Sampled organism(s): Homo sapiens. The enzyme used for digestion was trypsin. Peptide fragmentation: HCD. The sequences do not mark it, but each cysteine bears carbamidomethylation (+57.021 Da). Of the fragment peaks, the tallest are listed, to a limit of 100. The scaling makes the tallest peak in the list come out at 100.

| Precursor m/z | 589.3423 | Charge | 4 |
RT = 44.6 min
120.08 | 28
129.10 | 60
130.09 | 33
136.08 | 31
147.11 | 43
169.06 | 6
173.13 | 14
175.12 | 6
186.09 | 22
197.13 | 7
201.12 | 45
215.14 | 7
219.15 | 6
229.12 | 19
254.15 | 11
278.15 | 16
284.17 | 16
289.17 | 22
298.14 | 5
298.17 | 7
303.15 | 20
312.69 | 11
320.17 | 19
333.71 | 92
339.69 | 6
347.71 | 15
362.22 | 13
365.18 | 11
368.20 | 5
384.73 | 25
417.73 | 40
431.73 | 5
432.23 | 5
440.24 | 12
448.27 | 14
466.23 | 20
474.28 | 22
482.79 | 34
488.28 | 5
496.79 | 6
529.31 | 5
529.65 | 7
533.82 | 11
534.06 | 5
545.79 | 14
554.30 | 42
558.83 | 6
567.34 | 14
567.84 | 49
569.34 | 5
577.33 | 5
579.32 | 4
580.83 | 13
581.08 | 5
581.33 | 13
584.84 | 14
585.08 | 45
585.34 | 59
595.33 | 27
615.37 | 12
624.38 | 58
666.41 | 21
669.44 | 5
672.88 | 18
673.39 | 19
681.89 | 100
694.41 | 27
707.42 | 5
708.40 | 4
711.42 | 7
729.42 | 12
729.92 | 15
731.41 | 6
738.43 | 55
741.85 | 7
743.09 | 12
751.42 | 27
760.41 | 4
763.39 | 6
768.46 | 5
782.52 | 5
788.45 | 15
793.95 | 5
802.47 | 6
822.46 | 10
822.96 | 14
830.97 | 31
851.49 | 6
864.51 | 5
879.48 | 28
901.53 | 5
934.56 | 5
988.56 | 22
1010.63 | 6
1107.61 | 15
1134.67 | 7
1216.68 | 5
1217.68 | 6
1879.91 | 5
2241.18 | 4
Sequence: YRKFVGQLDISIARLKTSMK
Chance of being right: 99%
Lower-ranked matches: none found
PTMs: none
Calculated monoisotopic mass: 2353.3304 Da
Matched intensity: 72%
Bond coverage: 15 of 19
Organism: Homo sapiens
Ion assignments: 120.08 is immonium F; 129.10 is y1-H2O; 130.09 is y1-NH3; 136.08 is immonium Y; 147.11 is y1; 173.13 is internal-IS-CO; 186.09 is internal-GQ; 201.12 is internal-IS; 229.12 is internal-LD; 278.15 is y2; 289.17 is b4-H2O++; 298.17 is b4++; 303.15 is b2-NH3; 320.17 is b2; 347.71 is b5++; 365.18 is y3; 431.73 is b7-NH3++; 440.24 is b7++; 448.27 is b3; 466.23 is y4; 474.28 is b12+++; 488.28 is b8-NH3++; 496.79 is b8++; 545.79 is b9-NH3++; 554.30 is b9++; 558.83 is y10-H2O++; 567.34 is a4; 567.84 is y10++; 577.33 is b4-H2O; 584.84 is prec-H2O++++; 585.08 is prec-NH3++++; 585.34 is prec-NH3++++ M+1; 595.33 is b4; 615.37 is y11-H2O++; 624.38 is y11++; 666.41 is a5; 672.88 is y12-H2O++; 673.39 is y12-NH3++; 681.89 is y12++; 694.41 is b5; 707.42 is y6; 729.42 is y13-H2O++; 729.92 is y13-NH3++; 738.43 is y13++; 751.42 is b6; 793.95 is y14-NH3++; 802.47 is y14++; 822.46 is y15-NH3++; 822.96 is y15-NH3++ M+1; 830.97 is y15++; 851.49 is a7; 879.48 is b7; 934.56 is y8; 1107.61 is b9; 1134.67 is y10